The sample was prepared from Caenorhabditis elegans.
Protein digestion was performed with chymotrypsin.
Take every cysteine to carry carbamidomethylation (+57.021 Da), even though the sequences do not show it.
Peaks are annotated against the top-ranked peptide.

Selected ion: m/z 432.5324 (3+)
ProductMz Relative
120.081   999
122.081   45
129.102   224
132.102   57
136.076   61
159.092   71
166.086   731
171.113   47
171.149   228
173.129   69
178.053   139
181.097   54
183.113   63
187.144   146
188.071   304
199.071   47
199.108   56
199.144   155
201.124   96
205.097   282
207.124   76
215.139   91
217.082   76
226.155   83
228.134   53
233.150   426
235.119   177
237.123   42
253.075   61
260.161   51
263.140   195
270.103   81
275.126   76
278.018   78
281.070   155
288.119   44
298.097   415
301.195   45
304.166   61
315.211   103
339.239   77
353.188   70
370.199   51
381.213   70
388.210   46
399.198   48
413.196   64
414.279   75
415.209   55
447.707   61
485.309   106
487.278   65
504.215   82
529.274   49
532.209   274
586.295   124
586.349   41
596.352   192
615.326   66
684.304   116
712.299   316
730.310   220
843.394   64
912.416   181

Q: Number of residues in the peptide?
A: Its length is 11 residues.

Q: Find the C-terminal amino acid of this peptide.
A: Phenylalanine [F].

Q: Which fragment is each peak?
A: 166.086 y1 | 237.123 y2 | 298.097 b2 | 532.209 b4 | 730.310 b6 | 843.394 b7 | 712.299 b6-H2O | 413.196 b7-H2O++ | 912.416 b8-H2O | 270.103 a2 | 504.215 a4 | 288.119 int(SEA) | 120.081 immonium F

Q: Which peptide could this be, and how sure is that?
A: CHPHPTLSEAF - high